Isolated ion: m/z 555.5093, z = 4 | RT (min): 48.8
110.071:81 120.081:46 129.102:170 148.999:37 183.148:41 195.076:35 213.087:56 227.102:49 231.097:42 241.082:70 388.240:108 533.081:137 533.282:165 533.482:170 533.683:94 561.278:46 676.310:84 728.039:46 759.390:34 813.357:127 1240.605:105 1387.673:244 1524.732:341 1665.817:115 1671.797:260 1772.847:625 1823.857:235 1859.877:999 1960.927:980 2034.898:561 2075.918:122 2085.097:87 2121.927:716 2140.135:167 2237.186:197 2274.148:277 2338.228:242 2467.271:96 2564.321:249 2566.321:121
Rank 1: EETSTFHFTVQVHDMGTPR, almost certain, 99%
Modified residues: none
Calculated mass: 2218.0113 Da
Mass error: -1.5 ppm
Share of listed intensity explained: 48%
Backbone bonds with an ion: 10 of 18
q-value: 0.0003
Taxon: Bos taurus
Stretches of unproven order: T9-V12, M15-R19
Labelled peaks:
110.071 81 immonium H
120.081 46 immonium F
129.102 170 ?
148.999 37 ?
183.148 41 ?
195.076 35 ?
213.087 56 ?
227.102 49 ?
231.097 42 a2
241.082 70 b2-H2O
388.240 108 ?
533.081 137 ?
533.282 165 ?
533.482 170 ?
533.683 94 ?
561.278 46 y5
676.310 84 y6
728.039 46 ?
759.390 34 ?
813.357 127 y7
1240.605 105 y11
1387.673 244 y12
1524.732 341 y13
1665.817 115 ?
1671.797 260 y14
1772.847 625 y15
1823.857 235 ?
1859.877 999 y16
1960.927 980 y17
2034.898 561 ?
2075.918 122 ?
2085.097 87 ?
2121.927 716 ?
2140.135 167 ?
2237.186 197 ?
2274.148 277 ?
2338.228 242 ?
2467.271 96 ?
2564.321 249 ?
2566.321 121 ?

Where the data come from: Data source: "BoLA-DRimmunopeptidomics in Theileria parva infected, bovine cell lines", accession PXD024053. organism=Bos taurus. No protease was used to prepare these peptides.